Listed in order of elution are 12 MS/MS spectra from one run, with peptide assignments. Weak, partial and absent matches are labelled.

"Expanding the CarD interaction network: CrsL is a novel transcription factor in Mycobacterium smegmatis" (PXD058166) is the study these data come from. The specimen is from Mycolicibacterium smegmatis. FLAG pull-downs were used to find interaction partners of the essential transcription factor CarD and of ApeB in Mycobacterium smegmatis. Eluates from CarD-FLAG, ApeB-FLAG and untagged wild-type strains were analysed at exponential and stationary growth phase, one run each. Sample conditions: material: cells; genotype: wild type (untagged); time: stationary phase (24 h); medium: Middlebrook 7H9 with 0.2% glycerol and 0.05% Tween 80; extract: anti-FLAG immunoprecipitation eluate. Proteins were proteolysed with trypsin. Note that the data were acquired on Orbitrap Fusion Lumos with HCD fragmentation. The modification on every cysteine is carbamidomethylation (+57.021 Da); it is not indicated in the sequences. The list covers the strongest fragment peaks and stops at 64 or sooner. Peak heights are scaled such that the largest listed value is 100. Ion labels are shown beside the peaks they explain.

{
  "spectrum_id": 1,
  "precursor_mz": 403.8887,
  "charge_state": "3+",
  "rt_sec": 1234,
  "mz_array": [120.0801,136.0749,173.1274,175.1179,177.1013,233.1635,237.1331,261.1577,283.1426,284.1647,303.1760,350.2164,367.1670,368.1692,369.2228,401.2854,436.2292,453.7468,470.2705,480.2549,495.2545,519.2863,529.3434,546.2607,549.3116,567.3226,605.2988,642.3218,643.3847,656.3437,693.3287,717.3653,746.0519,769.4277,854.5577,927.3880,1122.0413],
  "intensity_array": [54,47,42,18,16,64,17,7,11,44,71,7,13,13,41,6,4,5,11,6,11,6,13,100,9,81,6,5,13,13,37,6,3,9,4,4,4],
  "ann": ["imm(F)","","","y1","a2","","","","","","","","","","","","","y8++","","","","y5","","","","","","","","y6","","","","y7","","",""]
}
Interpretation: GFVHLHGLSSR, 90%
Monoisotopic mass: 1208.6414 Da
Measured neutral mass: 1208.644 Da

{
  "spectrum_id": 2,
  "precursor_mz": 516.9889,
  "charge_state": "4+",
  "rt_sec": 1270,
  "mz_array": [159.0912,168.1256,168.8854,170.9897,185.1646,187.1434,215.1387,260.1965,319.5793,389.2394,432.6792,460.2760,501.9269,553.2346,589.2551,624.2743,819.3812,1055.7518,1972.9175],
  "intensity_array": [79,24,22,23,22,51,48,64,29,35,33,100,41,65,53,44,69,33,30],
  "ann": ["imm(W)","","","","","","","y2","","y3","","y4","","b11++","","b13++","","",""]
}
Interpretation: KHGSDDDHAAAAADGWAEIK, 90%
Monoisotopic mass: 2063.9297 Da
Measured neutral mass: 2063.926 Da

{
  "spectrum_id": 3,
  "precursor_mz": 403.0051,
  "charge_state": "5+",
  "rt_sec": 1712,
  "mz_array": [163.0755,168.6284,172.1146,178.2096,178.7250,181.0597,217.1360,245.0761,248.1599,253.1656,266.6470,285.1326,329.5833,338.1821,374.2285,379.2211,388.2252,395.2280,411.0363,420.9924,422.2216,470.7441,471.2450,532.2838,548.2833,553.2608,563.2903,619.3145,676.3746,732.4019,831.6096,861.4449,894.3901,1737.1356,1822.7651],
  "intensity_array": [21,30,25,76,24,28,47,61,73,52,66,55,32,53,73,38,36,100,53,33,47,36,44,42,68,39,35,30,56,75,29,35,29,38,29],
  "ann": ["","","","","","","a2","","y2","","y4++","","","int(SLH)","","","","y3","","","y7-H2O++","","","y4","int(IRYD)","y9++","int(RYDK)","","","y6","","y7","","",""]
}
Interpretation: MIRYDKVDEESLHFTK, 90%
Monoisotopic mass: 2009.9881 Da
Measured neutral mass: 2009.989 Da

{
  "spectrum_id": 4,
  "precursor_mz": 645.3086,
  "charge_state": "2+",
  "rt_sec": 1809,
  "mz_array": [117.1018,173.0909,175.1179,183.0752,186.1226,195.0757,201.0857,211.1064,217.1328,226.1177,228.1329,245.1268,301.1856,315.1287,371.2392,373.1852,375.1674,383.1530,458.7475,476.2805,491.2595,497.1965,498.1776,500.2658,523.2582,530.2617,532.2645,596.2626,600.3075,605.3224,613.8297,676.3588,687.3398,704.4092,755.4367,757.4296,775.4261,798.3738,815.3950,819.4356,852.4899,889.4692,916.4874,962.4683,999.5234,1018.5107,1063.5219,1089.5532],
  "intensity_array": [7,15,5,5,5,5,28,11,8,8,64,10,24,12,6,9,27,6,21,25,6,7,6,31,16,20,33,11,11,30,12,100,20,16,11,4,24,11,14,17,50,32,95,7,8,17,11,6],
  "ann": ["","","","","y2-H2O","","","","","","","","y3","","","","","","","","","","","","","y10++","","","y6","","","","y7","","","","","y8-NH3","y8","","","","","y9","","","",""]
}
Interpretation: [+42.0106]-TSPFQSGQNPGK, 90%
Monoisotopic mass: 1288.6048 Da
Measured neutral mass: 1288.603 Da

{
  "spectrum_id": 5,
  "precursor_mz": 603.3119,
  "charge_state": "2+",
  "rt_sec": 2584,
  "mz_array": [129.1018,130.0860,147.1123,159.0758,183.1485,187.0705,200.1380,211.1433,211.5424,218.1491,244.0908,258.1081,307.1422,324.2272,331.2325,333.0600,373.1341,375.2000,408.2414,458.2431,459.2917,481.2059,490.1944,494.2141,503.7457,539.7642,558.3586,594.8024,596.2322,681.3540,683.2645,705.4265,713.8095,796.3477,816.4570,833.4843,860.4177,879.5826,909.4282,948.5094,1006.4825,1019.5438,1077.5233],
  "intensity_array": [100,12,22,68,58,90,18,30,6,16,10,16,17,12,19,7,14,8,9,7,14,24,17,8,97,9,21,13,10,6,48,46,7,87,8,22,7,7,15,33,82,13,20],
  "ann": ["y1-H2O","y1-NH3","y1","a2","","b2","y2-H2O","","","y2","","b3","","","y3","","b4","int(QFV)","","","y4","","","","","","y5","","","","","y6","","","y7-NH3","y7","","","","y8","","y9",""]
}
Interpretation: DAADQFVQLAK, 99%
Monoisotopic mass: 1204.6088 Da
Measured neutral mass: 1204.609 Da

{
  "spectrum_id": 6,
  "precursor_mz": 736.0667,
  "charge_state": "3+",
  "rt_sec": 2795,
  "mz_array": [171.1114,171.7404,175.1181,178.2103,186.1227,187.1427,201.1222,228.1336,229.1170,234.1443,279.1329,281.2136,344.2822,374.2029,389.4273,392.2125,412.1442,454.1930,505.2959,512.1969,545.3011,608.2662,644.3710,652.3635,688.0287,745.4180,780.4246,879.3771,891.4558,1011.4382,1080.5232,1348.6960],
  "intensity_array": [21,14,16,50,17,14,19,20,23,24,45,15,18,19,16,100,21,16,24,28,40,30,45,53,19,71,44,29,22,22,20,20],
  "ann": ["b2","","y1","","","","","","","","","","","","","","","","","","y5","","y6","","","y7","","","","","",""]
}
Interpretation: VALVGQHAETDLNITVGDVVR, 90%
Monoisotopic mass: 2205.1753 Da
Measured neutral mass: 2205.178 Da

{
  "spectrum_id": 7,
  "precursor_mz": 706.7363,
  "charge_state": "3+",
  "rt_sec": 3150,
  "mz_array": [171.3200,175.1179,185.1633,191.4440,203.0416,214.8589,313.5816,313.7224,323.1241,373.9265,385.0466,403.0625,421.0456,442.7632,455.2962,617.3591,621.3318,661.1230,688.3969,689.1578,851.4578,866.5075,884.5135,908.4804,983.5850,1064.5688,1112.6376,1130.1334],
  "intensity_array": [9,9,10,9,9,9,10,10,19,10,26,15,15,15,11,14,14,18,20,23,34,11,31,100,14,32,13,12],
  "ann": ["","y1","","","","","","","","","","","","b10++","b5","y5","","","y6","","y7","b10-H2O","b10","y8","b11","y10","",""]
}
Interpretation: KAAAITAGSLVAGVGYASLIER, 90%
Monoisotopic mass: 2117.1845 Da
Measured neutral mass: 2117.187 Da

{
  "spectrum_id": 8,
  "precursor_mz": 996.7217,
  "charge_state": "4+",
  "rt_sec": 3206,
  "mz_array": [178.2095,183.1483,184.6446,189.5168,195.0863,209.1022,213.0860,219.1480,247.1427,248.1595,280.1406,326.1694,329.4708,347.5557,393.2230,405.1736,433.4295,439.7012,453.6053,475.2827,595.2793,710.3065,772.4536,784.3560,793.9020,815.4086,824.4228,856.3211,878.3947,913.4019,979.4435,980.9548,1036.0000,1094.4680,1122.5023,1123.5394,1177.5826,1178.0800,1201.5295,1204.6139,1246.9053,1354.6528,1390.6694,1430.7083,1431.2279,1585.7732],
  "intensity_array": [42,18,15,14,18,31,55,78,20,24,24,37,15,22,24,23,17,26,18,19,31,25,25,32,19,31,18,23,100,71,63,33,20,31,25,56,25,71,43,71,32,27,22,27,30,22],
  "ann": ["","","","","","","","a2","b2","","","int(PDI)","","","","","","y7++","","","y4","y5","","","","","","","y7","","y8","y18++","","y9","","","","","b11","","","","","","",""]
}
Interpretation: FVDDVCATHGVPDIVVNNAGIGHAGNFLDTPADQYER, 90%
Monoisotopic mass: 3982.8544 Da
Measured neutral mass: 3982.858 Da
Probable second peptide in the scan: HAAIEFDEPIPSATALHLPLDDPQEAPDGYPIKADTK, charge 4, m/z 996.50; its peaks: b2 (209.1022), y2 (248.1595), b3 (280.1406), b4 (393.2230), y7 (772.4536), b7 (784.3560), b8 (913.4019), b10 (1123.5394), y11 (1204.6139)

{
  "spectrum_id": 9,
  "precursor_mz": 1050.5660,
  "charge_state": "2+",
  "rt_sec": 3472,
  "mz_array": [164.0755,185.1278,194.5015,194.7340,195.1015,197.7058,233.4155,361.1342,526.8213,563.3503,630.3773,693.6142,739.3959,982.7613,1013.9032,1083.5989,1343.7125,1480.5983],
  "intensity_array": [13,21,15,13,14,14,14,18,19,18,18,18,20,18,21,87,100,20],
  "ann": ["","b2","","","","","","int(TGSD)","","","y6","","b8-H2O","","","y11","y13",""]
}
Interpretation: ALVTGSDLPYPEGVAAAEVLK, 60%
Measured neutral mass: 2099.117 Da

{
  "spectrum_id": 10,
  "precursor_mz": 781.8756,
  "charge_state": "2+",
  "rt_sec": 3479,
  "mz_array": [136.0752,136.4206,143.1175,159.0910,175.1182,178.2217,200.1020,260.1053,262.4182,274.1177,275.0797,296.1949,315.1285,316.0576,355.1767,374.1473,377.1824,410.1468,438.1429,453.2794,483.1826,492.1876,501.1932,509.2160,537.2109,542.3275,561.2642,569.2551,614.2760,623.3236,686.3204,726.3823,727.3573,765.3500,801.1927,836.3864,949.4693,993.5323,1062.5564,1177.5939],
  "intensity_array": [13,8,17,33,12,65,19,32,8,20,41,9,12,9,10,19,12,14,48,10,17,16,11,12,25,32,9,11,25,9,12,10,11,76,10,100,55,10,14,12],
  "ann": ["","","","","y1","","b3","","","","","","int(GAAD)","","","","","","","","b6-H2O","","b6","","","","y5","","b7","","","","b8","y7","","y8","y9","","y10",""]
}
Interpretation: AGAADDLIAGFEDAAR, 99%
Monoisotopic mass: 1561.7372 Da
Measured neutral mass: 1561.737 Da

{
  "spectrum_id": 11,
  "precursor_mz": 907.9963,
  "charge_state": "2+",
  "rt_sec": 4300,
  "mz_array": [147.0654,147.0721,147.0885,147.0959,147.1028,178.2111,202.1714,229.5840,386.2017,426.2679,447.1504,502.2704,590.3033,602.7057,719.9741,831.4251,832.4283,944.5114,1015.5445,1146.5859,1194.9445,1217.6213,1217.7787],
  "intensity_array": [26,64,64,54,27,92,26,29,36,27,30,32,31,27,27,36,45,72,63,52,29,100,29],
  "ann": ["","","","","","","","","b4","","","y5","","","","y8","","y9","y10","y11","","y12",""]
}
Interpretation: ISNALVAMAIESLGAQAR, 90%
Monoisotopic mass: 1813.9720 Da
Measured neutral mass: 1813.978 Da

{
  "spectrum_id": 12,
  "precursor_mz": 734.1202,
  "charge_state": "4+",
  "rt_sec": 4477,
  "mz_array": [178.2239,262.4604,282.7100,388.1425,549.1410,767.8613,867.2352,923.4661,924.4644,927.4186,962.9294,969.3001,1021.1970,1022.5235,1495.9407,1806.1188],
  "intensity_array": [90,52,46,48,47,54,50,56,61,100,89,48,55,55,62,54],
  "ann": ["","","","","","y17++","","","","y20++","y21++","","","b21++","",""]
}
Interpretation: EALLELAAVVAGDFGSDRTGALGGADSAGSR, 60%
Measured neutral mass: 2932.452 Da